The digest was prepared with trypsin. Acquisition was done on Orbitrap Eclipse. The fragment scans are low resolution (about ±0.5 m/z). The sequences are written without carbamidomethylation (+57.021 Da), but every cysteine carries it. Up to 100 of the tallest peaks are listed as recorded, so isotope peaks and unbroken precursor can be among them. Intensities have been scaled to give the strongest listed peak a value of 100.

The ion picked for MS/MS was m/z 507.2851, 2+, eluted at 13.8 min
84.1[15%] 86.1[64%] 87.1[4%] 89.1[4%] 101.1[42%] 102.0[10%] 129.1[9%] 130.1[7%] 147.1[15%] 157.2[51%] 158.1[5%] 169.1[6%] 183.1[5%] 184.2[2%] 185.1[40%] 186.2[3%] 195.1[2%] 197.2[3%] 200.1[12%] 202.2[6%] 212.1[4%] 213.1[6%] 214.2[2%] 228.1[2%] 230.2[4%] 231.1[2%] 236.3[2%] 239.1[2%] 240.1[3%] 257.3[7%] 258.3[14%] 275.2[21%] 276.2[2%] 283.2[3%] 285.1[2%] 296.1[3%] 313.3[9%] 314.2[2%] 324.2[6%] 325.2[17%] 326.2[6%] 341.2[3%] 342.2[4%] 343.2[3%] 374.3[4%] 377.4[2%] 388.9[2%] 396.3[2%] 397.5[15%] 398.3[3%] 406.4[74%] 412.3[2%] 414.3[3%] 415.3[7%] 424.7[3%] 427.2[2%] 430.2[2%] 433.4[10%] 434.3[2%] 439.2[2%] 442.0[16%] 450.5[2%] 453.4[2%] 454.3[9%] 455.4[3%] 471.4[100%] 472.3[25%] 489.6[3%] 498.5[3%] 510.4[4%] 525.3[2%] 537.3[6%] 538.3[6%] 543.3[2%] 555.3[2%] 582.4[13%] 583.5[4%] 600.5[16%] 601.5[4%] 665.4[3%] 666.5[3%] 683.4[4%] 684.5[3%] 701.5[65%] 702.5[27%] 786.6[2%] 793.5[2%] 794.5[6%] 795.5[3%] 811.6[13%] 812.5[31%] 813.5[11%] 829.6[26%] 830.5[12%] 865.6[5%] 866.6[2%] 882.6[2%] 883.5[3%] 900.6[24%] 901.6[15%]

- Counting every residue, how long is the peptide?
  Residues: 9.

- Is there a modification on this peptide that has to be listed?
  No, there is none to report.

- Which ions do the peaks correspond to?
  147.1 y1, 275.2 y2, 374.3 y3, 471.4 y4, 600.5 y5, 701.5 y6, 829.6 y7, 900.6 y8, 185.1 b2, 313.3 b3, 414.3 b4, 543.3 b5, 129.1 y1-H2O, 257.3 y2-H2O, 258.3 y2-NH3, 454.3 y4-NH3, 582.4 y5-H2O, 683.4 y6-H2O, 811.6 y7-H2O, 406.4 y7-H2O²⁺, 882.6 y8-H2O, 883.5 y8-NH3, 442.0 y8-H2O²⁺, 396.3 b4-H2O, 525.3 b5-H2O, 157.2 a2, 455.4 y4-NH3 iso1, 472.3 y4 iso1, 601.5 y5 iso1, 702.5 y6 iso1, 830.5 y7 iso1, 901.6 y8 iso1

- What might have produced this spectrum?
  LAQTEPVQK
Match confidence: very strong

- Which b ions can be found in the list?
  b2, b3, b4 and b5.